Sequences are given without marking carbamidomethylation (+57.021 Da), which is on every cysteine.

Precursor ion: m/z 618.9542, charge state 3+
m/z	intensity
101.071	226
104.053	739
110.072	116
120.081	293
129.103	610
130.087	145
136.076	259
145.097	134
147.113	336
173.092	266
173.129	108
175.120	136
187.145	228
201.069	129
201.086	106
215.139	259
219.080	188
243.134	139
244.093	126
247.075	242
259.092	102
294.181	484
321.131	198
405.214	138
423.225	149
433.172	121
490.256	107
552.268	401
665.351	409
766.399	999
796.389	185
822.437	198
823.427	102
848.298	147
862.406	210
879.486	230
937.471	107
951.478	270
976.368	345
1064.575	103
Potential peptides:
  MDQDKDDQITLEEFK: confident, 99%
Modifications: none | Bond coverage: 9 of 14 | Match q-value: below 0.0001 | Precursor neutral mass: 1853.841 Da | Residues whose order the peaks leave open: Q3-Q8
Fragment ions: {"766.399": "y6", "104.053": "imm(M)", "129.103": "y1-H2O", "294.181": "y2", "665.351": "y5", "552.268": "y4", "976.368": "b8", "147.113": "y1", "120.081": "imm(F)", "215.139": "internal-IT", "247.075": "b2", "879.486": "y7", "187.145": "internal-IT-CO", "101.071": "imm(Q)", "862.406": "y14²⁺", "219.080": "a2", "423.225": "y3", "130.087": "y1-NH3", "243.134": "internal-LE", "405.214": "y3-H2O", "244.093": "internal-DQ", "259.092": "internal-EE"}

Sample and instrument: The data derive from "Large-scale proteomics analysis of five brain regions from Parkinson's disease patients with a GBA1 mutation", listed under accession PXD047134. Sample source (organism): Homo sapiens. Peptides were generated by digestion with trypsin. Recorded with HCD fragmentation (instrument: Q Exactive HF).